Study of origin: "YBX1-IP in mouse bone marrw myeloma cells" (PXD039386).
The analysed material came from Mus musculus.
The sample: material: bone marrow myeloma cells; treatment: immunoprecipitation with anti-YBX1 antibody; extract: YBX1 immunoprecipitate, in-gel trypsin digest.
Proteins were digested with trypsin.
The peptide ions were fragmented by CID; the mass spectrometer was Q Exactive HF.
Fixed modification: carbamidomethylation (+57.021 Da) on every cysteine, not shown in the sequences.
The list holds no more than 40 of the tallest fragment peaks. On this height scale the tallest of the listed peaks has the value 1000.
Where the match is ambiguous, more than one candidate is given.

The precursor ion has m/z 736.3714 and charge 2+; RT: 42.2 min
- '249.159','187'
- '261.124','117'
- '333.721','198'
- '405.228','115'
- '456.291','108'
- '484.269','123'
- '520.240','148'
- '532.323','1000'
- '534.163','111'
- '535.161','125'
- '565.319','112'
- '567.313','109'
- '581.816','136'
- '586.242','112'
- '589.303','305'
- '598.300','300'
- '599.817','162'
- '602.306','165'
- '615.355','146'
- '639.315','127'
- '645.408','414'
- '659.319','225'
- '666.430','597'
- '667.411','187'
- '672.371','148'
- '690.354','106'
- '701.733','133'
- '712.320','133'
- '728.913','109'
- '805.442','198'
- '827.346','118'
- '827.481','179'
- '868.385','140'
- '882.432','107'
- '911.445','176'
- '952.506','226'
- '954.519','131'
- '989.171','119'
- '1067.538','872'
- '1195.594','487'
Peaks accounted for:
mz,ion
249.159,a2
520.240,b4
532.323,y4
598.300,y9²⁺
645.408,y5
805.442,y6
827.346,b6
952.506,y7
1067.538,y8
1195.594,y9
Suggested sequence: YIQDFCLPFLR
ID confidence: confident, 99%
Could also be: none
Mods: only the fixed ones
Elemental formula: C70H102N16O17S
Mass error: -3.2 ppm
Bond coverage: 6 of 10
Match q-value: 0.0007
Protein: E3 ubiquitin-protein ligase UBR3 (Ubr3, Q5U430)
Residues: 1646-1656
Taxon: Mus musculus
Order taken from the database: Y1-I2, P8-R11